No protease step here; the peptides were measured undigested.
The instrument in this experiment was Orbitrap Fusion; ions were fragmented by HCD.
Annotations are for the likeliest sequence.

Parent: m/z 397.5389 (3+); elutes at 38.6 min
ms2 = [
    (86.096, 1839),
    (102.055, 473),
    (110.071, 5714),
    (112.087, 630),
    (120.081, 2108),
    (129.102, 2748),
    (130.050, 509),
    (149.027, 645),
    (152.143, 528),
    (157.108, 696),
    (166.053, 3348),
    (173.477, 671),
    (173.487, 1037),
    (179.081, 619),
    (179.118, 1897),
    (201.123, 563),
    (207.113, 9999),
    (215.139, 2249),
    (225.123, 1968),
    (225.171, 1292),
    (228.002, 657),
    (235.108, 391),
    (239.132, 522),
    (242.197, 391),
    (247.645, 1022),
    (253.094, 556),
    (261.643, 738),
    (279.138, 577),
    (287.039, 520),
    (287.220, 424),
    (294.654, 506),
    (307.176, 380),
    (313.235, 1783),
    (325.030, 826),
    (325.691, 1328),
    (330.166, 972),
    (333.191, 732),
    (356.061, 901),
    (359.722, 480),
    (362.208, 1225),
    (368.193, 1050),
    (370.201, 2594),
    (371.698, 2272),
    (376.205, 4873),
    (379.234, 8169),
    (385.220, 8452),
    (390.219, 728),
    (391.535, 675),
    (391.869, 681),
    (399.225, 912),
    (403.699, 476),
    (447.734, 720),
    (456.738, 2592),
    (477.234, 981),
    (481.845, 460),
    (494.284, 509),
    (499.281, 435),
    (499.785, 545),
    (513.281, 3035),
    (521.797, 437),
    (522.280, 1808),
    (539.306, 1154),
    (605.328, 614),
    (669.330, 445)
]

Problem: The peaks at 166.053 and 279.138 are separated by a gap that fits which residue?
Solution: Here the gap is 113.085, a match for leucine or isoleucine (L/I) with its residue mass of 113.084.

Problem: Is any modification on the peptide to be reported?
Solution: Yes, this peptide carries oxidation on M9.

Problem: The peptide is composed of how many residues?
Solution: Peptide length = 9 residues.

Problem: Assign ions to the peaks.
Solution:
imm L/I: 86.10
y1-CH4SO: 102.06
imm H: 110.07
imm R-NH3: 112.09
imm F: 120.08
y1: 166.05
y2-CH4SO: 215.14
a2: 242.20
b4^2: 261.64
y2: 279.14
b5^2: 325.69
y3-CH4SO: 330.17
b3-NH3: 368.19
y6-CH4SO^2: 371.70
parent-CH4SO^3: 376.21
b3: 385.22
b6-H2O^2: 390.22
parent-H2O^3: 391.54
parent-H2O^3 13C: 391.87
b6^2: 399.23
y6^2: 403.70
b7-H2O^2: 447.73
b7^2: 456.74
y4-CH4SO: 477.23
a4: 494.28
b8^2: 513.28
b4: 522.28
y5-CH4SO: 605.33
y5: 669.33

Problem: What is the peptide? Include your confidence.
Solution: RLDHKFDLM[Oxidation]
Probability: 0.99

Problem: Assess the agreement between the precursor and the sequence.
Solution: The mass error is +2.9 ppm, as the calculated m/z is 397.5377.